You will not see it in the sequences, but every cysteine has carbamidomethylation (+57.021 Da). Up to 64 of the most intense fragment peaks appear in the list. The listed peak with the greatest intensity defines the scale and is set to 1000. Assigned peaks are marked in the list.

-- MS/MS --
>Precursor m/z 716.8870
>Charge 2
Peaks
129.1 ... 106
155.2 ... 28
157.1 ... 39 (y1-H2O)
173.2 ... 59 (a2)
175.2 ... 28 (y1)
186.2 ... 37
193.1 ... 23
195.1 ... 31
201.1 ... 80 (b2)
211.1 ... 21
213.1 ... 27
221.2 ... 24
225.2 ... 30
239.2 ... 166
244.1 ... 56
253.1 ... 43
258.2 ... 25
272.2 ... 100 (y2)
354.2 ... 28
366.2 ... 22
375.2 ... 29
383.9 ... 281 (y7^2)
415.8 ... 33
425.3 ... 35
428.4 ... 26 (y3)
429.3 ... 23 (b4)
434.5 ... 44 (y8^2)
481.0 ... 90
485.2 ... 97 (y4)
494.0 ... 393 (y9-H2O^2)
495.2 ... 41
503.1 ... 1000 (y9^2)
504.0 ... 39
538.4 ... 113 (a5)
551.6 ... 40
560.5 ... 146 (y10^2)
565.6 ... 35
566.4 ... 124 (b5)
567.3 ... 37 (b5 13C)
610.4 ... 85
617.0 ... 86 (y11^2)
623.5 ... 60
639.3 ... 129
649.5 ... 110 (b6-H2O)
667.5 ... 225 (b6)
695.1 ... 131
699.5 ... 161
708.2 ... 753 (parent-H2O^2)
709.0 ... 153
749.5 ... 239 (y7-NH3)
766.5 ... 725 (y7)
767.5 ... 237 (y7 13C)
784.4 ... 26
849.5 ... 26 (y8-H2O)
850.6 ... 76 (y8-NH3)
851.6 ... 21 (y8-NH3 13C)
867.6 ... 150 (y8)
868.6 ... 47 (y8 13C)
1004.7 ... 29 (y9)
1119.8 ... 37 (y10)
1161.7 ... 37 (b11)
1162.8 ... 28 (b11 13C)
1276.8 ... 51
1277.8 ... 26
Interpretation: SLLN(deam)HTPPSGRPR
Confidence: 98%
Mods: deamidation on N4
Elemental formula: C61H101N21O19
Precursor mass error: +0.8 ppm
Explained intensity: 75%
Cleavages seen: 9 of 12
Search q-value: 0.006
Source protein: Serine/threonine-protein kinase tousled-like 1 (TLK1, Q9UKI8)
Position in protein: 33-45
Precursor neutral mass: 1431.759 Da
Residues the ladder does not order: S1-L2, P7-S9

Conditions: This one is from Homo sapiens. Sample conditions: strain: HEK293T; material: cells; treatment: tandem affinity purification with SFB-TLK1 bait; extract: streptavidin and S-protein affinity purified complexes. Digestion of the proteins employed trypsin. Instrument | Orbitrap Fusion Lumos. Fragment masses are of low resolution, good to about 0.5 m/z.